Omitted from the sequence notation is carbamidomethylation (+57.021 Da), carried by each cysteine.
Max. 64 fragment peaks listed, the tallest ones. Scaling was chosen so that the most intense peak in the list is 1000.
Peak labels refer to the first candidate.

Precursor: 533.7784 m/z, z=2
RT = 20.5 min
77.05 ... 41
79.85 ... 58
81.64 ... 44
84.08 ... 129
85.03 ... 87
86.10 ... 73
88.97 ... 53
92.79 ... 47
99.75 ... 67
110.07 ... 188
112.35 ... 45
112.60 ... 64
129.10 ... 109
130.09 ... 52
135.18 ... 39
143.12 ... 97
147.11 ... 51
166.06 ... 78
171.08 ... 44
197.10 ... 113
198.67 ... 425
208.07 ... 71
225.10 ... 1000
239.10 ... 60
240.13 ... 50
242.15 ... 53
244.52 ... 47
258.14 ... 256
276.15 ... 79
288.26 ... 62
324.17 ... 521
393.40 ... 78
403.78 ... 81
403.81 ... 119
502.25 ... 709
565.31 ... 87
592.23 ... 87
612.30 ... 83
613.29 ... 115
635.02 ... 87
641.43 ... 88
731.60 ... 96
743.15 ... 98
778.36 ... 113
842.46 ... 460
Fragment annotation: 147.11 = y1 +K, 276.15 = y2 +E, 502.25 = y4 +PE, 842.46 = y7 +VLQ, 225.10 = b2 +SH, 324.17 = b3 +V, 565.31 = b5 +LQ, 129.10 = y1-H2O, 130.09 = y1-NH3, 258.14 = y2-H2O, 612.30 = y5-H2O, 613.29 = y5-NH3, 197.10 = a2, 242.15 = internal LQ, 84.08 = immonium K-NH3, 86.10 = immonium L/I, 110.07 = immonium H
Best hit: SHVLQPEEK
Conf.: 0.99
Modified residues: none
Chemical formula: C46H75N13O16
Calculated mass: 1065.5455 Da
Cleavages seen: 5 of 8
Source protein: Afg3-like protein 2 (M41 family) (A0A3Q0KS05)
Location: 504-512
Organism: Schistosoma mansoni
Precursor neutral mass: 1065.542 Da
Order not fixed by the main ion series: S1-H2, L4-Q5, P6-E7

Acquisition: Biological source: Schistosoma mansoni. The digesting enzyme was trypsin. Spectra were acquired on Q Exactive HF.